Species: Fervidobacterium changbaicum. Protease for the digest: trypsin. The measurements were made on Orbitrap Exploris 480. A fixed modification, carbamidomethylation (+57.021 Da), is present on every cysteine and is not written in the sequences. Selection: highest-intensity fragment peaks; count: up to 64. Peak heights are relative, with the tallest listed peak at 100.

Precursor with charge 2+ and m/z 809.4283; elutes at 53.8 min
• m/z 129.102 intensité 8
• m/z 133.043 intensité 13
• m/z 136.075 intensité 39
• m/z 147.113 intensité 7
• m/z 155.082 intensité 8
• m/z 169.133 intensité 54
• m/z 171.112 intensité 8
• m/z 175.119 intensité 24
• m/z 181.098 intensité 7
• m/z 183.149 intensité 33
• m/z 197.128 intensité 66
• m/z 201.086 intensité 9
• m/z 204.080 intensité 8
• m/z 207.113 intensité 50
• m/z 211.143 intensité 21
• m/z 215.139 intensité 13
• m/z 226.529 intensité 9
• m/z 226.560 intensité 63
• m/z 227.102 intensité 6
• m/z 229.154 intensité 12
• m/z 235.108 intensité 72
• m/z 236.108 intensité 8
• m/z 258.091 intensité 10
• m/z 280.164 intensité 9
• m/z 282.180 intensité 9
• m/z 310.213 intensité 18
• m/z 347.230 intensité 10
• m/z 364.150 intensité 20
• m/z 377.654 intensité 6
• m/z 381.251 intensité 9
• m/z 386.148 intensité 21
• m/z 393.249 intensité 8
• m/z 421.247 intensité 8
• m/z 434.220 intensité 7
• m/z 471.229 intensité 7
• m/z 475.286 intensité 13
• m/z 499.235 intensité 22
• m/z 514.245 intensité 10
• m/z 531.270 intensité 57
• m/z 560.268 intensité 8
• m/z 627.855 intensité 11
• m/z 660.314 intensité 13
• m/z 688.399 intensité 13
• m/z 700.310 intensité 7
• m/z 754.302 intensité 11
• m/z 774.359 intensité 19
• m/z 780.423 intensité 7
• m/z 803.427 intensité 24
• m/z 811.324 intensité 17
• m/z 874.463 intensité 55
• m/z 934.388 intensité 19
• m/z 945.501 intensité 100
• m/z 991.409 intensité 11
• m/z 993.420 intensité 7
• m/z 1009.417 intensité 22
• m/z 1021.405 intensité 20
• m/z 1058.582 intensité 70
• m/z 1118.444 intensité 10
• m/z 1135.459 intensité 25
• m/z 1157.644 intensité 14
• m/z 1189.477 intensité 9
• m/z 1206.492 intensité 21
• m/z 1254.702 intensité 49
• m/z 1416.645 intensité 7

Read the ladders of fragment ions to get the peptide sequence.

The precursor sits at m/z 809.4283 with charge 2+, so the neutral mass is 1616.842 Da.

The y series is read from the C-terminus and starts from water plus a proton (19.018):
y1 147.113: +128.095 = K
y3 347.230: +200.117 = perhaps L/I + S, or T + V (order unknown)
y4 475.286: +128.056 = Q
y6 688.399: +213.113 = perhaps G + R, or N + V (order unknown)
y7 803.427: +115.028 = D
y8 874.463: +71.036 = A
y9 945.501: +71.038 = A
y10 1058.582: +113.081 = L/I
y11 1157.644: +99.062 = V
y12 1254.702: +97.058 = P
Delta mass, final y ion to intact peptide (MH+): 363.15 = a gap of unknown composition

The b-ion series, read from the N-terminus, with a start of 1.007 (one proton):
b2 235.108: +234.101 = perhaps A + Y, or F + S, or H + P (order unknown)
b3 364.150: +129.042 = E
b5 560.268: +196.118 = perhaps P + V (order unknown)

Combined: {234.101}EPVLAAD{213.113}Q{200.117}K. These steps give only the mass of each gap. L = Leu or Ile.

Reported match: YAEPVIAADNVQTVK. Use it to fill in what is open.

234.101: YA, 234.100 by calculation
213.113: NV, 213.111 by calculation
200.117: TV, 200.116 by calculation
Total: 1616.841 Da calculated, 1616.842 Da from the precursor.

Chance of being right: 0.99
Peak assignments:
129.10	y(1)-H2O
136.08	imm. Y
147.11	y(1)
169.13	int(PV-CO)
197.13	int(PV)
201.09	int(AE)
207.11	a(2)
227.10	int(EP)
229.15	y(2)-NH3
235.11	b(2)
236.11	b(2) M+1
310.21	int(PVI)
347.23	y(3)
364.15	b(3)
381.25	int(PVIA)
475.29	y(4)
560.27	b(5)
627.86	y(12)^2
688.40	y(6)
803.43	y(7)
874.46	y(8)
945.50	y(9)
1058.58	y(10)
1157.64	y(11)
1254.70	y(12)